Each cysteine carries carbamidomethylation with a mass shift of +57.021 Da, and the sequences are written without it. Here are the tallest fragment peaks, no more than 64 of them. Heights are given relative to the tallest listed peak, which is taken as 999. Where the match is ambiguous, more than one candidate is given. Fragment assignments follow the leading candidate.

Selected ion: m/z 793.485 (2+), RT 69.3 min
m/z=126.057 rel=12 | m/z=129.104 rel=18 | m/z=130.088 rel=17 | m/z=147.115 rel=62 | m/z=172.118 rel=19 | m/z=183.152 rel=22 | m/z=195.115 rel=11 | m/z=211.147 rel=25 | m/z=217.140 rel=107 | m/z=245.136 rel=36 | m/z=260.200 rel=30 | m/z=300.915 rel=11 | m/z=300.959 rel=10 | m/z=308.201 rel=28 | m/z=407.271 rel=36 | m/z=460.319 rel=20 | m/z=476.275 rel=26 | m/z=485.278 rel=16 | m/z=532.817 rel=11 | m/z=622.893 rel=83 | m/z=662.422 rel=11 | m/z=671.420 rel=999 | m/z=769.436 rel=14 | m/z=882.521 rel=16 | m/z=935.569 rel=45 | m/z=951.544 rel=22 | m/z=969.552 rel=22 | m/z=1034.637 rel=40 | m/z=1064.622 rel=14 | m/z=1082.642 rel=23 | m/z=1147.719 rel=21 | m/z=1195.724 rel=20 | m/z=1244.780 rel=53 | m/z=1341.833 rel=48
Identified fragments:
| m/z | ion |
|---|---|
| 147.115 | y1 |
| 260.200 | y2 |
| 460.319 | y4 |
| 935.569 | y8 |
| 1034.637 | y9 |
| 1147.719 | y10 |
| 1244.780 | y11 |
| 622.893 | y11++ |
| 1341.833 | y12 |
| 671.420 | y12++ |
| 245.136 | b2 |
| 129.104 | y1-H2O |
| 130.088 | y1-NH3 |
| 217.140 | a2 |
| 183.152 | internal LP-CO |
| 195.115 | internal PP |
| 211.147 | internal LP |
| 308.201 | internal LPP |
| 407.271 | internal PPIV |
Possible identities: {"MLPPIVSQFISLIK": "tentative", "MIPPIVSQFISLIK": "tentative"}
These differ only by I and L, which have the same mass.
Neutral mass: 1584.955 Da

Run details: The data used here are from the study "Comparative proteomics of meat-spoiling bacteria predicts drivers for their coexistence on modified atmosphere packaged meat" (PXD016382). Recorded for this sample: material: bacterial cells; medium: meat simulation medium; time: exponential growth phase. Proteolytic enzyme: trypsin. Fragmentation: HCD; instrument: Q Exactive HF-X.